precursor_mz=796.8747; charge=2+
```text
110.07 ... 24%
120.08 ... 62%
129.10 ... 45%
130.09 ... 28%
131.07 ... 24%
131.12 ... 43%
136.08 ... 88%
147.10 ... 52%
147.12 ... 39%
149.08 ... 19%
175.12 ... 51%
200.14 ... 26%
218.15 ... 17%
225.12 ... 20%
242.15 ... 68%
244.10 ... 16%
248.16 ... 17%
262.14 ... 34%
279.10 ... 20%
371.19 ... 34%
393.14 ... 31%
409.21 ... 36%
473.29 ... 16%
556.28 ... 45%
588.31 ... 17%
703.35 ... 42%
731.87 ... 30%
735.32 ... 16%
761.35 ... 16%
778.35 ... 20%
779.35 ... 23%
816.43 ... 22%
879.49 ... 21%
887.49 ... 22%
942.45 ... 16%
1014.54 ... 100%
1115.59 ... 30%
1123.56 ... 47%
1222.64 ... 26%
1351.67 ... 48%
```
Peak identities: 147.12 (y1 +K), 262.14 (y2 +D), 409.21 (y3 +F), 556.28 (y4 +F), 703.35 (y5 +F), 816.43 (y6 +L), 1014.54 (y8 +PT), 1115.59 (y9 +T), 761.35 (y13++), 244.10 (b3 +AN[Deamidated]G), 129.10 (y1-H2O), 130.09 (y1-NH3), 120.08 (Imm-F)
Plausible peptides:
  AN[Deamidated]GSM[Oxidation]TPTLFFFDK (0.98)
Chemical formula: C73H105N15O23S
Theoretical neutral mass: 1591.7228 Da
Protein match: Probable transcriptional regulatory protein HAH1 (YGR021W, P53212)
Precursor neutral mass: 1591.735 Da
Residues whose order the peaks leave open: N2-G3, S4-M5, P7-T8

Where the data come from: The sample material stems from Saccharomyces cerevisiae. Conditions of this sample: material: mitochondria; genotype: fmp40 deletion; method: Orbitrap Exploris 480, DDA positive mode. Protease: trypsin. Fragmentation was carried out by HCD.